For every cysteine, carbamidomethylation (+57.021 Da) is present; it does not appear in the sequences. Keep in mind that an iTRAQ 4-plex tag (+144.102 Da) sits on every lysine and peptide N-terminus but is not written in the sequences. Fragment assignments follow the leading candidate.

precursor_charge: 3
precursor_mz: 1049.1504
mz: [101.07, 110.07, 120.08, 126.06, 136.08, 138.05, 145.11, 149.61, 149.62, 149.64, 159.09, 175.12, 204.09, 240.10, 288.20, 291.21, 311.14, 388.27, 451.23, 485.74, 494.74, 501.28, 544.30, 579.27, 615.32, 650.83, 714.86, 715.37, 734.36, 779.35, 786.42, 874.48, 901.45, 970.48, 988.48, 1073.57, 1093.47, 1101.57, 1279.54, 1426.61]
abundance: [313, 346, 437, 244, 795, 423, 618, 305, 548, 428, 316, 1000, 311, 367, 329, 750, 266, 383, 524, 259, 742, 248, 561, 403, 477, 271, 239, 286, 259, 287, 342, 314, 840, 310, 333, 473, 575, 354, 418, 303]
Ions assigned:
* 175.12 = y1
* 579.27 = y4
* 779.35 = y6
* 1093.47 = y9
* 1279.54 = y11
* 1426.61 = y12
* 544.30 = b3
* 786.42 = b5
* 901.45 = b6
* 451.23 = b6(2+)
* 988.48 = b7
* 494.74 = b7(2+)
* 1101.57 = b8
* 615.32 = b9(2+)
* 650.83 = b10(2+)
* 714.86 = b11(2+)
* 970.48 = b7-H2O
* 485.74 = b7-H2O(2+)
* 1073.57 = a8
* 101.07 = imm Q
* 120.08 = imm F
* 136.08 = imm Y
* 159.09 = imm W
* 145.11 = tag ion
* 715.37 = b11(2+) isotope
Candidates, best first: {"RQDLEDSLQAQQYFADANEAESWMR": "99%"}
Mods: only the fixed ones
Chemical formula: C131[13C]3H201N38[15N]O47S
Calculated mass: 3144.4329 Da
Precursor mass error: -1.1 ppm
Bonds covered: 14 of 24
Measured neutral mass: 3144.429 Da

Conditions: The biological source of the sample is Mus musculus. Experimental condition: material: sperm; itraq mix: Cmtm4 knockout and wild type. Peptides were generated by digestion with trypsin. The measurements were made on Q Exactive.